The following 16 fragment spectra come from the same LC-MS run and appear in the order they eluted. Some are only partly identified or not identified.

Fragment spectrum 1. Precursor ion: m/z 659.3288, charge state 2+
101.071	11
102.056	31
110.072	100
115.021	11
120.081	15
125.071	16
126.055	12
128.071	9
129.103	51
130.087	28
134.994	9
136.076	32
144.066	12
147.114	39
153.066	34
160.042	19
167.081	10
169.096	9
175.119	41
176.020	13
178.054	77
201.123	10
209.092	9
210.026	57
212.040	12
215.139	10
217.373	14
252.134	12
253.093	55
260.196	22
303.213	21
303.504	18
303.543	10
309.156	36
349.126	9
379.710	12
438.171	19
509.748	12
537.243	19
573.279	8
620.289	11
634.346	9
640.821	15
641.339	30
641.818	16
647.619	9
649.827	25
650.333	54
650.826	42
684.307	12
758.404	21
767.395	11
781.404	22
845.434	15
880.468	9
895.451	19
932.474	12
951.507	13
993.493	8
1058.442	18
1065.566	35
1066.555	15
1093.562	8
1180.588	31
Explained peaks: no ion series assigned
Candidate sequences: not identified
Neutral mass: 1316.643 Da

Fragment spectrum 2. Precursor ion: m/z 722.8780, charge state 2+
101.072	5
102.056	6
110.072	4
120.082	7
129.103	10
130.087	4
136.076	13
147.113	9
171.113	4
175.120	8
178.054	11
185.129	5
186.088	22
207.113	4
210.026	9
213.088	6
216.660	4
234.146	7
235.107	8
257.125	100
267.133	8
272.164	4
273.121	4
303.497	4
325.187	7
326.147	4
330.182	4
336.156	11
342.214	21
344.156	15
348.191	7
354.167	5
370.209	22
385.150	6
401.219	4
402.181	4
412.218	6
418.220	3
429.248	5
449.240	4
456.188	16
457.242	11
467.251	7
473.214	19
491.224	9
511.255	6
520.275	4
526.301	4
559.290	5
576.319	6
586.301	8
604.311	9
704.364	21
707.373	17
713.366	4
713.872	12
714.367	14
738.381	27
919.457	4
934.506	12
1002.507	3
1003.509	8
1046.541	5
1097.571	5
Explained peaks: {"129.103": "y1-H2O", "130.087": "y1-NH3", "136.076": "Imm-Y", "147.113": "y1", "234.146": "y2", "330.182": "y3-H2O", "348.191": "y3", "418.220": "b7^2", "511.255": "y4", "526.301": "b4", "707.373": "y6", "713.872": "precursor-H2O^2", "714.367": "precursor-NH3^2", "738.381": "b6", "919.457": "y8", "934.506": "b8", "1097.571": "b9"}
Candidate sequences: {"(+42.01)-RDVLPDPVYNSK": "70%", "something else": "30%"}
Neutral mass: 1443.741 Da

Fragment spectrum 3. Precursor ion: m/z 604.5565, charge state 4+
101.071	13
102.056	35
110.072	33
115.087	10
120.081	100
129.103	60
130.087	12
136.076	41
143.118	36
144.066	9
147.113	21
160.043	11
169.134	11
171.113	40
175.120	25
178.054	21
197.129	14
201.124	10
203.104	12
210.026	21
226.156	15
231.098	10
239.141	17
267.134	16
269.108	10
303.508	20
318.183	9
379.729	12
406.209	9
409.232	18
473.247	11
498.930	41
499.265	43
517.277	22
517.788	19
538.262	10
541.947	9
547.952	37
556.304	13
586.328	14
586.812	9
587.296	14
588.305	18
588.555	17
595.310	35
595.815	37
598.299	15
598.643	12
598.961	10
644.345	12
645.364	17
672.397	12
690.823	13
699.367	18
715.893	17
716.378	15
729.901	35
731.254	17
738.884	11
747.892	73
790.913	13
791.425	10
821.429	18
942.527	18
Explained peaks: {"102.056": "Imm-E", "110.072": "Imm-H", "120.081": "Imm-F", "175.120": "y1", "269.108": "b2", "379.729": "y6^2", "499.265": "y4-H2O", "517.277": "y4", "517.788": "y8^2", "588.305": "precursor-CH4SO^4", "588.555": "precursor-CH4SO^4+i", "690.823": "b12^2", "729.901": "y12^2", "731.254": "b6"}
Candidate sequences: {"HMGM(+15.99)EEPKPVIDFELKENVR at M+1": "85%", "HM(+15.99)GMEEPKPVIDFELKENVR at M+1": "5%"}
Modified residues: oxidation on M4
Calculated monoisotopic mass: 2413.1770 Da
Bond coverage: 7 of 19
Neutral mass: 2414.197 Da (M+1 peak)

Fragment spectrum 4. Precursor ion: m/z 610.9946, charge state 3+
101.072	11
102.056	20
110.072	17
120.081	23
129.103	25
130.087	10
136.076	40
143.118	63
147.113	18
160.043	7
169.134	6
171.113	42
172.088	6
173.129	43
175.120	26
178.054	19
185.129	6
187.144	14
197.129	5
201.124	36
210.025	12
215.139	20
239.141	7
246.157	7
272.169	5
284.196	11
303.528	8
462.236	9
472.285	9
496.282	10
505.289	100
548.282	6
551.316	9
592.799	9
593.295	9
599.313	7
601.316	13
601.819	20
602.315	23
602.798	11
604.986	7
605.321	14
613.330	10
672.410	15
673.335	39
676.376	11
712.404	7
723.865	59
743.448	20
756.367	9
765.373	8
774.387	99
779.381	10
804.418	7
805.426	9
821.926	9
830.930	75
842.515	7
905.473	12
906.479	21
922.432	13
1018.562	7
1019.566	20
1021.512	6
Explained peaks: {"101.072": "Imm-Q", "102.056": "Imm-E", "143.118": "a2", "171.113": "b2", "175.120": "y1", "284.196": "b3", "592.799": "y9-NH3^2", "593.295": "y9-NH3^2+i", "601.316": "y9^2", "604.986": "precursor-H2O^3", "605.321": "precursor-NH3^3", "673.335": "y11^2", "723.865": "y12^2", "774.387": "y13^2", "821.926": "y14-H2O^2", "830.930": "y14^2"}
Candidate sequences: {"GILTTGSE(+14.02)RVEELQER": "10%", "GILTTGSERVE(+14.02)ELQER": "10%", "GILTTGSERVEE(+14.02)LQER": "10%", "GILTTGSERVEELQE(+14.02)R": "10%", "something else": "60%"}
Neutral mass: 1829.962 Da

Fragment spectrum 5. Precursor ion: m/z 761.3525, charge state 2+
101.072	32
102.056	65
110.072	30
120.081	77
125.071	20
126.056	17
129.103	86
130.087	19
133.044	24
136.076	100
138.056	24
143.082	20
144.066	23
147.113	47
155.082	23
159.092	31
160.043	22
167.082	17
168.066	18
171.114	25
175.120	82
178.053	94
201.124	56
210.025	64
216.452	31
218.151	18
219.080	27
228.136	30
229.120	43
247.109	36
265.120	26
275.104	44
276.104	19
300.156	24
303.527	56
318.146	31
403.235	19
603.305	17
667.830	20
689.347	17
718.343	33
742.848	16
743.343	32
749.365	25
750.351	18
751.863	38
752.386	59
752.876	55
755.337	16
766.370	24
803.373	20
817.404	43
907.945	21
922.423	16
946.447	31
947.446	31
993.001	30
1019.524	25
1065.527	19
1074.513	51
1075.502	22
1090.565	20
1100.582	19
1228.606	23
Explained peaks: {"101.072": "Imm-Q", "102.056": "Imm-E", "175.120": "y1", "201.124": "a2", "229.120": "b2", "300.156": "b3", "403.235": "y3", "603.305": "y5", "718.343": "y6", "803.373": "b7", "817.404": "y7", "946.447": "y8", "947.446": "y8+i", "1074.513": "y9"}
Candidate sequences: {"DIAM(+15.99)QEVDEAIDR at M+1": "99%"}
Modified residues: oxidation on M4
Calculated monoisotopic mass: 1519.6824 Da
Bond coverage: 9 of 12
Neutral mass: 1520.690 Da (M+1 peak)

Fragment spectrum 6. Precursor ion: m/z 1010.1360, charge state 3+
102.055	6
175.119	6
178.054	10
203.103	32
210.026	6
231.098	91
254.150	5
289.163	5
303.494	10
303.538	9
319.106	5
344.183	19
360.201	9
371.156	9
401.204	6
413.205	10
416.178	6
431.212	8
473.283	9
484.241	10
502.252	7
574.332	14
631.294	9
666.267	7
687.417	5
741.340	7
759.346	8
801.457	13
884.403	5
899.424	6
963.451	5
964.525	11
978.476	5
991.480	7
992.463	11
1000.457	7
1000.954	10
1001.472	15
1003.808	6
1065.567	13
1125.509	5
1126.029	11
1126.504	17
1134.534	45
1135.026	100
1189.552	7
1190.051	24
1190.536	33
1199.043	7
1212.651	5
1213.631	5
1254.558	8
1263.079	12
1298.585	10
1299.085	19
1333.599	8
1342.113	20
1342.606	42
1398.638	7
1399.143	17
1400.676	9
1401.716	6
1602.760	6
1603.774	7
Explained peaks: {"102.055": "Imm-E", "175.119": "y1", "203.103": "a2", "231.098": "b2", "289.163": "y2", "344.183": "b3", "360.201": "y3", "401.204": "int. ELSA", "413.205": "b4-H2O", "416.178": "int. SAEQ", "431.212": "b4", "473.283": "y4", "484.241": "b5-H2O", "502.252": "b5", "574.332": "y5", "631.294": "b6", "687.417": "y6", "741.340": "b7-H2O", "759.346": "b7", "801.457": "y7", "963.451": "y17^2", "964.525": "y8", "1065.567": "y9", "1126.504": "y20-NH3^2", "1135.026": "y20^2", "1190.051": "y21-H2O^2", "1190.536": "y21-NH3^2", "1199.043": "y21^2", "1212.651": "y10", "1254.558": "y22-H2O^2", "1299.085": "y23^2", "1333.599": "y24-H2O^2", "1342.606": "y24^2", "1399.143": "y25^2", "1602.760": "y14", "1603.774": "y14+i"}
Candidate sequences: {"TELSAEQPN(+0.98)MEGHSDSTFTYNLTLANR at M+1": "45%", "TELSAEQPNMEGHSDSTFTYNLTLANR at M+2": "40%"}
Neutral mass: 3027.386 Da (M+1 peak)

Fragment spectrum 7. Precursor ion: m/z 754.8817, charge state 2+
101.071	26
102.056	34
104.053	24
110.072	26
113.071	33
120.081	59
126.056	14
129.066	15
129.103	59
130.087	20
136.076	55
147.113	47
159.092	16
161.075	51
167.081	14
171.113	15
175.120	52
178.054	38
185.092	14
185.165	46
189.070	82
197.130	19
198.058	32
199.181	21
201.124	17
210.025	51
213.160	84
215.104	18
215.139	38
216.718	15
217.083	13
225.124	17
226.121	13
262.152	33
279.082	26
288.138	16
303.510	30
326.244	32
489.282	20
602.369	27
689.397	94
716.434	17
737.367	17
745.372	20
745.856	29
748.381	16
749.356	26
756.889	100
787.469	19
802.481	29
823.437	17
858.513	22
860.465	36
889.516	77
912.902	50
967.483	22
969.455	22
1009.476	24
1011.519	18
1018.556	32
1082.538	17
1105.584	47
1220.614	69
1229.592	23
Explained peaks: {"102.056": "Imm-E", "104.053": "Imm-M", "161.075": "a2", "175.120": "y1", "189.070": "b2", "262.152": "y2", "288.138": "b3", "489.282": "y4", "602.369": "y5", "689.397": "y6", "745.372": "precursor-H2O^2", "745.856": "precursor-NH3^2", "802.481": "y7", "889.516": "y8", "1018.556": "y9", "1105.584": "y10", "1220.614": "y11"}
Candidate sequences: {"GMVDSESLSLNISR at M+1": "99%"}
Modified residues: none
Calculated monoisotopic mass: 1506.7348 Da
Bond coverage: 11 of 13
Neutral mass: 1507.749 Da (M+1 peak)

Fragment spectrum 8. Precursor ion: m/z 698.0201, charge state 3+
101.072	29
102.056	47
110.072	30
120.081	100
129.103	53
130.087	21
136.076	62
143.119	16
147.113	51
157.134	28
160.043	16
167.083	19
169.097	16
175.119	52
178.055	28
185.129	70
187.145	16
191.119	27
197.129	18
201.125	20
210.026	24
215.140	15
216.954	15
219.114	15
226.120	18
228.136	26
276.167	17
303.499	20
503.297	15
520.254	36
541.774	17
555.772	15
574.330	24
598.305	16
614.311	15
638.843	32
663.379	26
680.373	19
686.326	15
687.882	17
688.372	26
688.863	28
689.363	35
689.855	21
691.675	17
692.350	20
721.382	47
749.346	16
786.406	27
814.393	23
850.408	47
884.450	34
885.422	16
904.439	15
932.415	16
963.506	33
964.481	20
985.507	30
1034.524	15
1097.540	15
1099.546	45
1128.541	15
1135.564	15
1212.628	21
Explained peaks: {"101.072": "a2", "102.056": "Imm-E", "175.119": "y1", "276.167": "y2", "503.297": "y4", "520.254": "b11-H2O^2", "555.772": "b12-H2O^2", "574.330": "y5", "614.311": "b6", "691.675": "precursor-H2O^3", "786.406": "y7-CH4SO", "814.393": "b8", "850.408": "y7", "885.422": "b9", "963.506": "y8", "1034.524": "y9", "1128.541": "b12", "1135.564": "y10"}
Candidate sequences: {"AGNKGWEAAATAIEM(+15.99)ANLTR at M+1": "99%"}
Modified residues: oxidation on M15
Calculated monoisotopic mass: 2090.0215 Da
Bond coverage: 11 of 19
Neutral mass: 2091.038 Da (M+1 peak)

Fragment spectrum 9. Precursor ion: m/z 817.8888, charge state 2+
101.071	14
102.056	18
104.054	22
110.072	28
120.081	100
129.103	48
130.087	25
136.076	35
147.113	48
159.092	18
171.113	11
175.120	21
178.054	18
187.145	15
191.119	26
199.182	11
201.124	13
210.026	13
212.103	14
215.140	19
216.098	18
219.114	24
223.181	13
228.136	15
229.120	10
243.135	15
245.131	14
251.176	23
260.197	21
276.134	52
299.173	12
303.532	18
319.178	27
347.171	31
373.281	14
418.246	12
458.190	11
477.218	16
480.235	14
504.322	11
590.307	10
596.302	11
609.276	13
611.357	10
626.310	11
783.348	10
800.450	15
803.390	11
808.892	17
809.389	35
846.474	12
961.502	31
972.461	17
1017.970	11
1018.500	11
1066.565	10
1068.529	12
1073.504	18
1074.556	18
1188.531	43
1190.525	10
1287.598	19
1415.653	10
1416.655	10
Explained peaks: {"102.056": "Imm-E", "104.054": "Imm-M", "120.081": "Imm-F", "129.103": "y1-H2O", "130.087": "y1-NH3", "136.076": "Imm-Y", "147.113": "y1", "171.113": "int. AV", "191.119": "a2", "201.124": "int. SI", "215.140": "int. IE-CO", "219.114": "b2", "228.136": "int. GAV", "243.135": "int. IE", "276.134": "b3", "299.173": "int. AGAV", "319.178": "a4", "347.171": "b4", "480.235": "y4", "609.276": "y5", "809.389": "y7", "972.461": "y8", "1073.504": "y9", "1188.531": "y10", "1287.598": "y11", "1415.653": "y13", "1416.655": "y13+i"}
Candidate sequences: {"FAGAVDTYSIEAMMK at M+1": "99%"}
Modified residues: none
Calculated monoisotopic mass: 1632.7528 Da
Bond coverage: 10 of 14
Neutral mass: 1633.763 Da (M+1 peak)

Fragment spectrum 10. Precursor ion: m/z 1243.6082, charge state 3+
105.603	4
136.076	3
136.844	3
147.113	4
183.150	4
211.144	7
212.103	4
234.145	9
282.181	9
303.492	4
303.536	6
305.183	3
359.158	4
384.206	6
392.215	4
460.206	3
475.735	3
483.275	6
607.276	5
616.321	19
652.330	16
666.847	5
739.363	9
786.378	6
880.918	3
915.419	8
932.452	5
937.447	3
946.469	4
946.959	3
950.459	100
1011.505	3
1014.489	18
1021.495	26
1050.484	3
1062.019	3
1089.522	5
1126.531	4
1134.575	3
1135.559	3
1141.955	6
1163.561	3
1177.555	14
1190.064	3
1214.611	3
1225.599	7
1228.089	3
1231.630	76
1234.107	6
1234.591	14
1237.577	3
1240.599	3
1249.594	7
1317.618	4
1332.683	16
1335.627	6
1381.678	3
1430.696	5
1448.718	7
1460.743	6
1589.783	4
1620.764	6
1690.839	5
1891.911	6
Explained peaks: no ion series assigned
Candidate sequences: none found
Neutral mass: 3727.803 Da

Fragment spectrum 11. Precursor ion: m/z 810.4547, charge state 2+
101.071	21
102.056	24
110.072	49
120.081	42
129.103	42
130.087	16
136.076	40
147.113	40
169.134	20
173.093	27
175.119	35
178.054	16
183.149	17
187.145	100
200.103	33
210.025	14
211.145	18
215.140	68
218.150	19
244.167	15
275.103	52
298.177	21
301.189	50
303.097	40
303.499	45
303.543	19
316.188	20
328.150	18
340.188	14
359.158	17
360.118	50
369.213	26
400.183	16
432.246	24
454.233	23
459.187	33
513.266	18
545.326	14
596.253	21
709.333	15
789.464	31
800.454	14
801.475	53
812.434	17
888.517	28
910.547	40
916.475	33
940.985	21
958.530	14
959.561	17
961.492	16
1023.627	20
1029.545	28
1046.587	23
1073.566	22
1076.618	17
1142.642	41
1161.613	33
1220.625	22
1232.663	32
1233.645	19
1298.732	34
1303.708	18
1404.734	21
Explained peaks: {"129.103": "y1-H2O", "130.087": "y1-NH3", "147.113": "y1", "187.145": "a2", "215.140": "b2", "218.150": "y2", "298.177": "b3-H2O", "316.188": "b3", "359.158": "int. TAAD", "369.213": "b4-H2O", "432.246": "y4", "545.326": "y5", "789.464": "y7", "888.517": "y8", "959.561": "y9", "1029.545": "y10-NH3", "1046.587": "y10", "1161.613": "y11", "1232.663": "y12", "1303.708": "y13", "1404.734": "y14"}
Candidate sequences: {"TLTAADSAVMLIDVAK at M+1": "90%"}
Modified residues: none
Calculated monoisotopic mass: 1617.8648 Da
Bond coverage: 12 of 15
Neutral mass: 1618.895 Da (M+1 peak)

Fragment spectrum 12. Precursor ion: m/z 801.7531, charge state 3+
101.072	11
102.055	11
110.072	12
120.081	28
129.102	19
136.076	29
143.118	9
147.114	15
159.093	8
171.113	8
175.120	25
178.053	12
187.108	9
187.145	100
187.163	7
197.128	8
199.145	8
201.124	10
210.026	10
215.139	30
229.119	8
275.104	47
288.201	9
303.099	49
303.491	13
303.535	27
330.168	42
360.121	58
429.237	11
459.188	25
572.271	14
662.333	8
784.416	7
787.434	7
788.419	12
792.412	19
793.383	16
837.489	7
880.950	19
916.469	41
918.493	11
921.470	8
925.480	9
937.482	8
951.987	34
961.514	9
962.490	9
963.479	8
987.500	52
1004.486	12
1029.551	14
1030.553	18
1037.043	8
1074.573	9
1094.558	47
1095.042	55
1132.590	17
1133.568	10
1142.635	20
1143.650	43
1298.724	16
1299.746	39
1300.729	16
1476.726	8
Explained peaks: {"102.055": "Imm-E", "175.120": "y1", "187.145": "a2", "197.128": "b2-H2O", "215.139": "b2", "288.201": "y2", "330.168": "b3", "429.237": "b4", "662.333": "y5", "880.950": "y15^2", "916.469": "y16^2", "951.987": "y17^2", "987.500": "y18^2", "1004.486": "y8", "1037.043": "y19^2", "1094.558": "y20^2", "1132.590": "y9"}
Candidate sequences: {"TIDVAAAGEVETLKDNINEMIR at M+1": "99%"}
Modified residues: none
Calculated monoisotopic mass: 2401.2159 Da
Bond coverage: 11 of 21
Neutral mass: 2402.237 Da (M+1 peak)

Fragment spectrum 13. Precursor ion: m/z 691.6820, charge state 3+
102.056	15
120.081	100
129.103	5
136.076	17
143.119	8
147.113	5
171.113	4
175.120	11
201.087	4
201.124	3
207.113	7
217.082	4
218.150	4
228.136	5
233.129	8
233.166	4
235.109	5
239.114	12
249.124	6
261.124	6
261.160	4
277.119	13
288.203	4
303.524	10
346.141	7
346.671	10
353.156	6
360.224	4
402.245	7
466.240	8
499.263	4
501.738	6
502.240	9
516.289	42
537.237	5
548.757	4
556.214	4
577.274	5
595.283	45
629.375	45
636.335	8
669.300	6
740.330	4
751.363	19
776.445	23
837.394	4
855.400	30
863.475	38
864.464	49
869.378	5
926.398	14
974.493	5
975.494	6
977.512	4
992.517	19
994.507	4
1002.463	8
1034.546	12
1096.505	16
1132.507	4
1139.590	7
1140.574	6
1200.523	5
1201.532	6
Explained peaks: {"102.056": "Imm-E", "120.081": "Imm-F", "129.103": "y1-H2O", "147.113": "y1", "201.124": "y2-NH3", "218.150": "y2", "228.136": "int. GLG", "360.224": "y4", "548.757": "b10^2", "556.214": "b4", "636.335": "y6", "669.300": "b5", "740.330": "b6", "751.363": "y7", "869.378": "b7", "926.398": "b8", "1034.546": "y10", "1096.505": "b10"}
Candidate sequences: {"AHW(+31.99)EIAEGLGILDFEAAAK": "85%", "something else": "15%"}
Modified residues: dioxidation on W3
Calculated monoisotopic mass: 2072.0215 Da
Bond coverage: 12 of 18
Neutral mass: 2072.024 Da

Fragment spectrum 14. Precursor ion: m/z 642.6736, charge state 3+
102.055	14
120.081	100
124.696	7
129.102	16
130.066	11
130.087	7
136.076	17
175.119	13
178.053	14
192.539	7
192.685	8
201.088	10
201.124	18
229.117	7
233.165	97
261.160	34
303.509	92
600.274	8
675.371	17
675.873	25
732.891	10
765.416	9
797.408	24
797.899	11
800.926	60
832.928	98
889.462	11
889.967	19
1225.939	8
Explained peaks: {"102.055": "Imm-E", "120.081": "Imm-F", "175.119": "y1", "201.088": "int. AE", "201.124": "int. DL-CO", "229.117": "int. DL", "233.165": "a2", "261.160": "b2", "675.371": "y11^2", "675.873": "y11^2+i", "732.891": "y12^2", "797.408": "y13^2", "800.926": "y14-CH4SO^2", "832.928": "y14^2", "889.462": "y15^2", "889.967": "y15^2+i"}
Candidate sequences: {"FLAEDLREIM(+15.99)AQLGFR at M+1": "90%"}
Modified residues: oxidation on M10
Calculated monoisotopic mass: 1923.9877 Da
Bond coverage: 6 of 15
Neutral mass: 1924.999 Da (M+1 peak)

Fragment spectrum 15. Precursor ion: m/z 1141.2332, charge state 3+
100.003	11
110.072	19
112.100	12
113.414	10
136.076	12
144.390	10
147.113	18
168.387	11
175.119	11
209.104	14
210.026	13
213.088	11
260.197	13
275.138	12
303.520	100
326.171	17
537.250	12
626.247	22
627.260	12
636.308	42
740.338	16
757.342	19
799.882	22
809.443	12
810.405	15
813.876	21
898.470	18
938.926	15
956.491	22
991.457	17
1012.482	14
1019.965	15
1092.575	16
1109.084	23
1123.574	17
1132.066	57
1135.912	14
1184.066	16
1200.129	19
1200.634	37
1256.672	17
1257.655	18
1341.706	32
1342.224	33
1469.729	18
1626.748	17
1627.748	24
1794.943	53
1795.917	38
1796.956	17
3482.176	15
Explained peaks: {"110.072": "Imm-H", "136.076": "Imm-Y", "147.113": "y1", "209.104": "b2", "260.197": "y2", "326.171": "int. IPD", "537.250": "b6", "636.308": "b7", "757.342": "b15^2", "809.443": "y7", "813.876": "b16^2", "956.491": "y8", "1469.729": "y13", "1626.748": "b16", "1627.748": "b16+i", "1794.943": "y16"}
Candidate sequences: {"HADAAAVKYDNDANGIPDLVDEAVFGSEYLIK at M+1": "90%"}
Modified residues: none
Calculated monoisotopic mass: 3419.6521 Da
Bond coverage: 10 of 31
Neutral mass: 3420.678 Da (M+1 peak)

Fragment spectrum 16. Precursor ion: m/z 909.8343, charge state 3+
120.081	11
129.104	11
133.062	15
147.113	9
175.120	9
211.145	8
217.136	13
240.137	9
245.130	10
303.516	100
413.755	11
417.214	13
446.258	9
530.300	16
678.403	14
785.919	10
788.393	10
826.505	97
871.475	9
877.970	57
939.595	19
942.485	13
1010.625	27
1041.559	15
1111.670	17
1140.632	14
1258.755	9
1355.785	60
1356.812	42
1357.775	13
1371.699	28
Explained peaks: {"120.081": "b3-H2O^2", "129.104": "y1-H2O", "147.113": "y1", "211.145": "int. LP", "217.136": "int. PF-CO", "240.137": "b3-NH3", "245.130": "int. PF", "413.755": "y8^2", "417.214": "int. APFT", "446.258": "y4", "530.300": "int. PFTAL", "678.403": "y13^2", "826.505": "y8", "939.595": "y9", "942.485": "b10", "1010.625": "y10", "1041.559": "b11", "1111.670": "y11", "1140.632": "b12", "1258.755": "y12", "1355.785": "y13", "1371.699": "b14"}
Candidate sequences: {"GKAEVAGVETVVC(+57.02)APFTALPALVEAVK at M+1": "90%"}
Modified residues: carbamidomethylation on C13
Calculated monoisotopic mass: 2725.4724 Da
Bond coverage: 11 of 26
Neutral mass: 2726.481 Da (M+1 peak)

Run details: Sample organism: Cohnella sp. A xanthan-degrading Cohnella sp. isolate from spoiled food thickener was grown on LB, glucose mineral medium or xanthan mineral medium. Culture supernatant secretomes (three biological replicates per medium) were compared by label-free proteomics to find xanthan-induced enzymes, leading to the xanthanase CspXan9 and its novel CBM66 xanthan-binding module. Conditions of this sample: strain: 56 VKM B-36720; genome: JAZDQE000000000; material: culture supernatant (secretome); extract: in-gel tryptic digest. Proteins were cut into peptides with trypsin. The measurements used Q Exactive HF as the mass spectrometer and HCD for fragmentation.